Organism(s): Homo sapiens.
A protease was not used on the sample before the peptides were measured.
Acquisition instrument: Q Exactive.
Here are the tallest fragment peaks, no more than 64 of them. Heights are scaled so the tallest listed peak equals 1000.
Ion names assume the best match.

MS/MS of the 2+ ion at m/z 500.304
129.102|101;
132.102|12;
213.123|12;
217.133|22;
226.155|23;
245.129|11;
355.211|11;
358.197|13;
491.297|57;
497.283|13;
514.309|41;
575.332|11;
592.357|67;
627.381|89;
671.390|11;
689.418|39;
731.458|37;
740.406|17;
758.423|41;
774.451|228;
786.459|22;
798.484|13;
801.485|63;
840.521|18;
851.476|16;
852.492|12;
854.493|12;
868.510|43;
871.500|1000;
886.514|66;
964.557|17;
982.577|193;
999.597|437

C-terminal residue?
Leucine or isoleucine, L/I.

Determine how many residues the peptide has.
A total of 8 residues.

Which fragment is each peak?
132.102 -> y1 +L, 358.197 -> y3 +PE, 627.381 -> y5 +LR, 774.451 -> y6 +F, 871.500 -> y7 +P, 226.155 -> b2 +KP, 868.510 -> b7, 355.211 -> b3-H2O, 851.476 -> b7-NH3, 491.297 -> prec-H2O++, 999.597 -> prec, 217.133 -> int(PF-CO), 245.129 -> int(PF), 740.406 -> int(PFLRPE)

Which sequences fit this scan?
KPFLRPEL [almost certain, 99%]

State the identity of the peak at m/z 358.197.
The ion observed at m/z 358.197 is y3. It represents the last 3 residues (PEL), charge 1+.

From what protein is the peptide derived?
Ubiquitin conjugation factor E4 B (UBE4B, O95155), residues 1106 to 1113.

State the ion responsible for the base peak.
m/z 871.500 corresponds to y7, i.e. the last 7 residues (PFLRPEL), charge 1+.

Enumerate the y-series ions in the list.
y1, y3, y5, y6 and y7.